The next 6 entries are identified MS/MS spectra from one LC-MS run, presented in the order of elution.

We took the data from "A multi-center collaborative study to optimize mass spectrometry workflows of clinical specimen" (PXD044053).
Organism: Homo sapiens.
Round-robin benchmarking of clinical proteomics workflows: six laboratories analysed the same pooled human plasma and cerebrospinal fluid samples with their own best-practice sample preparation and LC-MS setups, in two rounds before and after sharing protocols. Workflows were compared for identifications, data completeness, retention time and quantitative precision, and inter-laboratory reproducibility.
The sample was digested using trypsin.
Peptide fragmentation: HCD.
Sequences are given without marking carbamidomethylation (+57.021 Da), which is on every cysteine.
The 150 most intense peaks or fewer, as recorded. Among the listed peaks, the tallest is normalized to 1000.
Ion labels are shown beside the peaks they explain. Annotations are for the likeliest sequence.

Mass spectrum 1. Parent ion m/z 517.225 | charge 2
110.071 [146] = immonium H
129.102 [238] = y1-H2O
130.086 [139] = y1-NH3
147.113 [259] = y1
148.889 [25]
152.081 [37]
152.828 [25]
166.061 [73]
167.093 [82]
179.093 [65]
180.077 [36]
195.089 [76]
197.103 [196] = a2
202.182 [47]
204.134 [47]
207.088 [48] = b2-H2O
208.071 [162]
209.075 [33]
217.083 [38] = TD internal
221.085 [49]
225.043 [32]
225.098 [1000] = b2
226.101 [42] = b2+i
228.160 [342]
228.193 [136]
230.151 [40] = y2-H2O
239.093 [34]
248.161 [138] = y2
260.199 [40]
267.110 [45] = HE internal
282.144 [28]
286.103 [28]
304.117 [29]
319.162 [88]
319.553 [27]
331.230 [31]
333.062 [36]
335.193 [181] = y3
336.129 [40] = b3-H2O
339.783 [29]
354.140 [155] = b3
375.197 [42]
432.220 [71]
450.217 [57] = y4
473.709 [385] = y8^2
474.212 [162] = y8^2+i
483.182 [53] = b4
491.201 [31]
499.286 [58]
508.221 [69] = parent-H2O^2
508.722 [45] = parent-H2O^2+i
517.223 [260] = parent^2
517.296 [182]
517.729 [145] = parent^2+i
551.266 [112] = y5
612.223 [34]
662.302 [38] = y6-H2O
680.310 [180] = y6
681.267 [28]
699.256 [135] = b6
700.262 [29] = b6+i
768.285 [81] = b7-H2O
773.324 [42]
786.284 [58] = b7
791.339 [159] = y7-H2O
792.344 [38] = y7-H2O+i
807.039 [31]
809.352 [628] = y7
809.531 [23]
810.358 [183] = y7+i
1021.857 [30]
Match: SHEETDSTK
ID confidence: secure
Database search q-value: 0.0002 | Protein: Secretogranin-3 (SCG3, Q8WXD2)

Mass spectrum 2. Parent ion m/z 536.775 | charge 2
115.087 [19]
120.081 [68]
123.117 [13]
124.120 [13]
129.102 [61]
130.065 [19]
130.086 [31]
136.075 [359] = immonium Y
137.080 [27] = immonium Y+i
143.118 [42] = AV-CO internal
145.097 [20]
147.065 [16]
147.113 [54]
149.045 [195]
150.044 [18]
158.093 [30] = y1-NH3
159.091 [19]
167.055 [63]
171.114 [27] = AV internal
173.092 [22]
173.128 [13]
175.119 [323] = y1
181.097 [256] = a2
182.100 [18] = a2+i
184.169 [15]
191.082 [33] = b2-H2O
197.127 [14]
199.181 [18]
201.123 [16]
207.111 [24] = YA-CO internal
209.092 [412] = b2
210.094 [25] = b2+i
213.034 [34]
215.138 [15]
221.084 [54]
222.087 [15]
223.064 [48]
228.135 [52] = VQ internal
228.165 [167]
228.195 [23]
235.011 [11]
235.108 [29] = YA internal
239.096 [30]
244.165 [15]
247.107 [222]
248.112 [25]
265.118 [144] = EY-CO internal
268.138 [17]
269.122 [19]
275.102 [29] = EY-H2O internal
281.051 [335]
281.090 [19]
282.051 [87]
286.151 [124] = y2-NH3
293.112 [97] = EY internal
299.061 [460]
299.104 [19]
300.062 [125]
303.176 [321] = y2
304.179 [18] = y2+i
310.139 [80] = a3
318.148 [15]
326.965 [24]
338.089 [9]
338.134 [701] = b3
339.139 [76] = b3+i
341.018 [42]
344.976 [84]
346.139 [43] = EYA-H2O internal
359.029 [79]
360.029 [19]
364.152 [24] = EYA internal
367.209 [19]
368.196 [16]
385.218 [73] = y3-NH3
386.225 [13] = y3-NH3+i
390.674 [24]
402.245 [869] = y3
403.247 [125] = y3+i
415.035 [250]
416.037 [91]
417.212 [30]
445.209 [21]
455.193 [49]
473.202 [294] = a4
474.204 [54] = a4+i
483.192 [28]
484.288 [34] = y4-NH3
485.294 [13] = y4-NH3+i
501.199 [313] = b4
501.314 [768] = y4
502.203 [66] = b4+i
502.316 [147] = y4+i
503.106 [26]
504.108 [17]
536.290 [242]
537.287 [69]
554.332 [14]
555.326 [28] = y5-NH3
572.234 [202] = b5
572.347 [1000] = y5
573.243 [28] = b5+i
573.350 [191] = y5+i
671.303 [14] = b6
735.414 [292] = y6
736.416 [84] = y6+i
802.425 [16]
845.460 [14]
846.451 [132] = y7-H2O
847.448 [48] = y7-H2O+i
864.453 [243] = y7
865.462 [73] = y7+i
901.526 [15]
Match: (-17.03)-QPEYAVVQR
ID confidence: secure
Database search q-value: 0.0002 | Protein: Neuronal cell adhesion molecule (NRCAM, Q92823)

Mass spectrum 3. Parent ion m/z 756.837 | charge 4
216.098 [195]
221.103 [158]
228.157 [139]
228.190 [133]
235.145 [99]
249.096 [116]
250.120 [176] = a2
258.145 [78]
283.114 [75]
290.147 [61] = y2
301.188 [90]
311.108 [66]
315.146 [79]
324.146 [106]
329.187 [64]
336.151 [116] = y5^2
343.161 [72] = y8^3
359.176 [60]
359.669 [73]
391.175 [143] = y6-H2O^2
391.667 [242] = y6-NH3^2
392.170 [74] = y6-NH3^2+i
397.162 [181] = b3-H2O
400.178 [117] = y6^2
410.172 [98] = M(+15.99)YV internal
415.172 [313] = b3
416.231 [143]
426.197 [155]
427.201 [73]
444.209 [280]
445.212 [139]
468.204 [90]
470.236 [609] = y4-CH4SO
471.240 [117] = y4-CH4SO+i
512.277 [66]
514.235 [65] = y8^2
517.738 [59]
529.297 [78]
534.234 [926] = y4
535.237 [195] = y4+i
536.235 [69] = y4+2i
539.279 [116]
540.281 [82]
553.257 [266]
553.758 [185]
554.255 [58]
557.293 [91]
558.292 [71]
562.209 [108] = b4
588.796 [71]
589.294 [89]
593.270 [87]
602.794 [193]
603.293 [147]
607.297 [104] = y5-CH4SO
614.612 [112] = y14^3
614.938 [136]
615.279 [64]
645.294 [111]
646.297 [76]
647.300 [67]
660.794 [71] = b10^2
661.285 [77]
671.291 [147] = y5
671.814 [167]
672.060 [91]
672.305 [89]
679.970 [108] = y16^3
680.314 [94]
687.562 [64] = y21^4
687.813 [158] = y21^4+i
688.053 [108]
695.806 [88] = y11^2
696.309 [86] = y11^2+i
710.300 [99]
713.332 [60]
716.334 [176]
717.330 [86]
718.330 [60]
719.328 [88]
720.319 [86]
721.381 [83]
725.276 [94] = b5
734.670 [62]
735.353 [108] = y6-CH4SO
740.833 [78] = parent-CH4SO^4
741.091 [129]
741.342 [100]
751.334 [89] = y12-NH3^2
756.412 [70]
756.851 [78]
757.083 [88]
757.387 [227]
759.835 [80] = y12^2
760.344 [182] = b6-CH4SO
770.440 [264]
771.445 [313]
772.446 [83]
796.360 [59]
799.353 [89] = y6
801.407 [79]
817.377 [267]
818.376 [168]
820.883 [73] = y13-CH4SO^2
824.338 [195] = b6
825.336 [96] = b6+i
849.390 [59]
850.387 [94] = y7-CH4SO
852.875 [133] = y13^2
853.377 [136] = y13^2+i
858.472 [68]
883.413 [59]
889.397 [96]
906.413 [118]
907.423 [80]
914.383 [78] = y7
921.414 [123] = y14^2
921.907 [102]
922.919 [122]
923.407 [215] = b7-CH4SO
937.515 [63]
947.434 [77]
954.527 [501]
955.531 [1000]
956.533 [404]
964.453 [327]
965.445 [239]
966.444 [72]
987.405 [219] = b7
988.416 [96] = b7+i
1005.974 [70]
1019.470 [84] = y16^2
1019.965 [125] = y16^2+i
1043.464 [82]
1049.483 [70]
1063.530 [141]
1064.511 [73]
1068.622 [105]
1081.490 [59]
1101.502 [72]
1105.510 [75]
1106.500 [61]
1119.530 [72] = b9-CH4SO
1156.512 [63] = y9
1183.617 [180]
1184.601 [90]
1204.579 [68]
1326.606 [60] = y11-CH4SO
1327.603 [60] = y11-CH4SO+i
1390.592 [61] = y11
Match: NYHM(+15.99)YVYPVHWQFSELDQHPM(+15.99)DR
ID confidence: secure
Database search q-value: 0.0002 | Protein: SPARC-like protein 1 (SPARCL1, Q14515)
Apparently also in the isolation window: TGGLDLPSPPTGASLK, 2+, precursor 755.91. Ions: 216.10 -> b3; 444.21 -> b5; 557.29 -> b6; 770.44 -> y8; 954.53 -> y10

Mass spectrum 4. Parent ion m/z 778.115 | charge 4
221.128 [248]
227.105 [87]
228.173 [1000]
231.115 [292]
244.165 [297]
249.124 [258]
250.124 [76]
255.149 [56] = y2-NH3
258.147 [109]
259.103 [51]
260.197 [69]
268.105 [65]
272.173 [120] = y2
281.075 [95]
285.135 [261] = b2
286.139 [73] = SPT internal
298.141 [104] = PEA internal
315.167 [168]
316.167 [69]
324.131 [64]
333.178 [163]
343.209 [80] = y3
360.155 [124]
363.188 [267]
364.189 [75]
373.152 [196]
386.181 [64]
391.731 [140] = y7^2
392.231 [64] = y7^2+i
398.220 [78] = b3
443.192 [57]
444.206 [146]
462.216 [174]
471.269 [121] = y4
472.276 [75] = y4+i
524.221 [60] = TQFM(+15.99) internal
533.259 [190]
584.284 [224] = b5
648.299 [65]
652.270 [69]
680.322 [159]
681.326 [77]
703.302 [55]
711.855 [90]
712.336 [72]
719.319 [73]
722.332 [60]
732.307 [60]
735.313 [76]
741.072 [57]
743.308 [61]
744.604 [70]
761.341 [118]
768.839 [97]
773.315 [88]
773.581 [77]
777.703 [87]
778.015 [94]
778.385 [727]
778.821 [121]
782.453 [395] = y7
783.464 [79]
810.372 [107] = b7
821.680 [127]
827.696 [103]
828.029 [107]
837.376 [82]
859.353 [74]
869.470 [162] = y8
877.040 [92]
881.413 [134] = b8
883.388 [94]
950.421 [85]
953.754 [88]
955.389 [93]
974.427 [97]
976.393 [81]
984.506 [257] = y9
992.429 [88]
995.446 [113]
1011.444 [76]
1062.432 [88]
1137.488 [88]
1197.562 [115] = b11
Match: FHLGEPEASTQFM(+15.99)TQNYQDSPTLQAPR
ID confidence: probable
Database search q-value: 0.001 | Protein: Phosphatidylethanolamine-binding protein 4 (PEBP4, Q96S96)

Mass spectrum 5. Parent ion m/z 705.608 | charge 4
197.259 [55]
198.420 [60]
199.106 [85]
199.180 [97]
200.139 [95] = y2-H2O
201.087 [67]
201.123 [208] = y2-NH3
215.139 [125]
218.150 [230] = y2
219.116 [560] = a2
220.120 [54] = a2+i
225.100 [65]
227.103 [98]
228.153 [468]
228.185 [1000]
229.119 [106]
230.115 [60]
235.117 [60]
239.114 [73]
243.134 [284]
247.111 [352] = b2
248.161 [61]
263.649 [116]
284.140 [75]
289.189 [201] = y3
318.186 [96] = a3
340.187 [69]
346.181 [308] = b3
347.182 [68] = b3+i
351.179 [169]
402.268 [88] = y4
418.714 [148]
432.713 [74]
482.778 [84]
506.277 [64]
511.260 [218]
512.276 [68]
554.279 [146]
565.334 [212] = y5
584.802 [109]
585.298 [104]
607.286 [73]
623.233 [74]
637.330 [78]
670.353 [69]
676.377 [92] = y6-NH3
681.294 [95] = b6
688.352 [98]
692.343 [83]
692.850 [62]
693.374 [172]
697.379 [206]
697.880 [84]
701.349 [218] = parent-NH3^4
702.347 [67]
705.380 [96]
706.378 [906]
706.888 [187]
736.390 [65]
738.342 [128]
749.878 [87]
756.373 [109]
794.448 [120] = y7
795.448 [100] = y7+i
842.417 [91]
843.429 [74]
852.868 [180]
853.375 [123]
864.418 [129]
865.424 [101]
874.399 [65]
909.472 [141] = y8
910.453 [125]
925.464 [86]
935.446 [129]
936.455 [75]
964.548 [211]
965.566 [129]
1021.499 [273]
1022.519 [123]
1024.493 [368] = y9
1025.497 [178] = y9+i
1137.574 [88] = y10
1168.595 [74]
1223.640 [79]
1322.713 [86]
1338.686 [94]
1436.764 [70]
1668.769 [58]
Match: M(+15.99)VVSM(+15.99)TLGLHPWIANIDDTQYLAAK
ID confidence: probable
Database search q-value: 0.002 | Protein: Beta-Ala-His dipeptidase (CNDP1, Q96KN2)

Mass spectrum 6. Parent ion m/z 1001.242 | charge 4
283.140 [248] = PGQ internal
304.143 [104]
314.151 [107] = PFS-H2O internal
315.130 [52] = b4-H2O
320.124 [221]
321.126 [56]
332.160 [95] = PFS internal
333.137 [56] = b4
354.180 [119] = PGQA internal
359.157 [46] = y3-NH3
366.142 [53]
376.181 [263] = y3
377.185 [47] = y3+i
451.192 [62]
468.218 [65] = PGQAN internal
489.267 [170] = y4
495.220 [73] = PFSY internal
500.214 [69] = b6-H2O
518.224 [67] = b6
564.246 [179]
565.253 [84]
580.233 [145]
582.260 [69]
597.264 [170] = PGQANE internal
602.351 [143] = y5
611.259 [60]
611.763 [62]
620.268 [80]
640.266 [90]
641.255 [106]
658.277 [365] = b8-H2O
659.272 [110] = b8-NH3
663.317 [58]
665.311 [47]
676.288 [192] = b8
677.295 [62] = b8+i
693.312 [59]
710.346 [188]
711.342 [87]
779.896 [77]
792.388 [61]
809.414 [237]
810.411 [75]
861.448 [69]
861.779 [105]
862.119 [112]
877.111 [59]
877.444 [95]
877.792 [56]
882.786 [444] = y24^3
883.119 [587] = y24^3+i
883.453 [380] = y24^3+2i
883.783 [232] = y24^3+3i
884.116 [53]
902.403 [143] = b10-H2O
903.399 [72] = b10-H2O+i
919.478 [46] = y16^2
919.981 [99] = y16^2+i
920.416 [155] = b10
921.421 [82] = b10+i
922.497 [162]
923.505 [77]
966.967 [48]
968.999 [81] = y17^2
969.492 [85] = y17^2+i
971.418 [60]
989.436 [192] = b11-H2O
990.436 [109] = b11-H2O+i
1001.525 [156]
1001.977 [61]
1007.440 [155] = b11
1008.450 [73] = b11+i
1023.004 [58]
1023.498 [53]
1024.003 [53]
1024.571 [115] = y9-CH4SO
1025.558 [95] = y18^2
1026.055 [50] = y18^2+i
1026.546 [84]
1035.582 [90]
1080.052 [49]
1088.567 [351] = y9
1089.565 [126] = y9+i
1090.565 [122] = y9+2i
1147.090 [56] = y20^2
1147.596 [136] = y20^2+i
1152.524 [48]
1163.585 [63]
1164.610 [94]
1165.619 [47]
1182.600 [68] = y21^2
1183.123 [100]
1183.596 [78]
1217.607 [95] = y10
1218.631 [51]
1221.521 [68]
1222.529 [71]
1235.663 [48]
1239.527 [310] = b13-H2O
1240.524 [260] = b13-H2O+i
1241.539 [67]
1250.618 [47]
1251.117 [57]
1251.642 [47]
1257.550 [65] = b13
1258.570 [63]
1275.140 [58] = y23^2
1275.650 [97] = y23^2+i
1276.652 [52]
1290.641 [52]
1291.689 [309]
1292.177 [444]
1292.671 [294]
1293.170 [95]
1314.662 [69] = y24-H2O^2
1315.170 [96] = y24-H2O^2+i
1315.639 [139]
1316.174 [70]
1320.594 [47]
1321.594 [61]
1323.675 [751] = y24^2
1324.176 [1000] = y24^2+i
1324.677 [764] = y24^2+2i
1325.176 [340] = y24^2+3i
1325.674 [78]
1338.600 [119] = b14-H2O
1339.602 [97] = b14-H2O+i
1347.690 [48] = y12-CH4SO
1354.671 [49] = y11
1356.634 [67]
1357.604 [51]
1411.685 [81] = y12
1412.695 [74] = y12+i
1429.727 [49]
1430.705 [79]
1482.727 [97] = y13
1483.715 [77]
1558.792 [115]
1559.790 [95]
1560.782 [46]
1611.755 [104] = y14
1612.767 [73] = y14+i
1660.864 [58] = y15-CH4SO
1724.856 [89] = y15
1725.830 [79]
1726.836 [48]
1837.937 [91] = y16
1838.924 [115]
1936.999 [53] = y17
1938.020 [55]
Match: SSGTGQGTPFSYSVPGQANEIVLLEAGHEPM(+15.99)ELLINDK
ID confidence: secure
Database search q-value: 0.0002 | Protein: Neuronal pentraxin receptor (NPTXR, O95502)